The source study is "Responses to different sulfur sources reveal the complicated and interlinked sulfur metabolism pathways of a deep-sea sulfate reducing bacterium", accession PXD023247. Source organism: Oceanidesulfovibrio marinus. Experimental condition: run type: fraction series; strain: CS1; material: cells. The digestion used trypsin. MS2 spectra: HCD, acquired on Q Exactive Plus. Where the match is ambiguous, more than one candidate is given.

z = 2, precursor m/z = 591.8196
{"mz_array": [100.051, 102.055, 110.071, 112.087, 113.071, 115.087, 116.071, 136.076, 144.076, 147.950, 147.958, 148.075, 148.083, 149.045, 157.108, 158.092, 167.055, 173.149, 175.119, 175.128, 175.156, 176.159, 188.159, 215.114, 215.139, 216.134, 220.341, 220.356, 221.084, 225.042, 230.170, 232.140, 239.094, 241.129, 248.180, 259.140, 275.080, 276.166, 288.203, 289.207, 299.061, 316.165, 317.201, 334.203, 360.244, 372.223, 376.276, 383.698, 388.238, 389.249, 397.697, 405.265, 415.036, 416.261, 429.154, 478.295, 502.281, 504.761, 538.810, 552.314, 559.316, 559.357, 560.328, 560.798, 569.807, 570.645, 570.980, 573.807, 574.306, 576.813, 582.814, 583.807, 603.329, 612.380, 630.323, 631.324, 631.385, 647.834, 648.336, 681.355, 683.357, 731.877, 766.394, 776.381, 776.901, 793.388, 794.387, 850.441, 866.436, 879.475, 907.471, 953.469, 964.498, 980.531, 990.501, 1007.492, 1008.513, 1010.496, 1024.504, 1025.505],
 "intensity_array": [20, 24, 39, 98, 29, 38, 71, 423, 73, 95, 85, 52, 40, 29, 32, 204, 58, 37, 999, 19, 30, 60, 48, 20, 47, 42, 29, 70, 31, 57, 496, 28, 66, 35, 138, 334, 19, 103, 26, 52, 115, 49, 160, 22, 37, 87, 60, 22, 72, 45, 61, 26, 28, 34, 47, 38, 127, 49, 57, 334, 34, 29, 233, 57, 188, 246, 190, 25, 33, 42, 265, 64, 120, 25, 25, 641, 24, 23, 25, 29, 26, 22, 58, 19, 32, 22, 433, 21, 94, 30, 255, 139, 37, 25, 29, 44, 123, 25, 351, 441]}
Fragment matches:
175.119 → y1 +R
276.166 → y2 +T
389.249 → y3 +L
552.314 → y4 +Y
681.355 → y5 +E
866.436 → y7 +AN
317.201 → b1 +(tmt)-S
388.238 → b2 +A
502.281 → b3 +N
631.324 → b4 +E
794.387 → b5 +Y
907.471 → b6 +L
1008.513 → b7 +T
157.108 → y1-18
158.092 → y1-17
259.140 → y2-17
372.223 → y3-17
776.381 → b5-18
990.501 → b7-18
289.207 → a1
360.244 → a2
603.329 → a4
766.394 → a5
879.475 → a6
582.814 → p-18^2
215.139 → internal LT
102.055 → imm(E)
112.087 → imm(R-17)
136.076 → imm(Y)
230.170 → cleaved tag
Sequences that fit:
  (tmt)-SANEYLTR (confidence 99%)
Elemental formula: C48[13C]4H84N13[15N]O17
Backbone bonds with an ion: 7 of 7
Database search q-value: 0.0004
Source protein: NADPH-dependent glutamate synthase (gltA, A0ABX6NG49)
Protein's organism: Oceanidesulfovibrio marinus
Measured neutral mass: 1181.625 Da
Cleavage: one end was not made by the enzyme
Residues the ladder does not order: none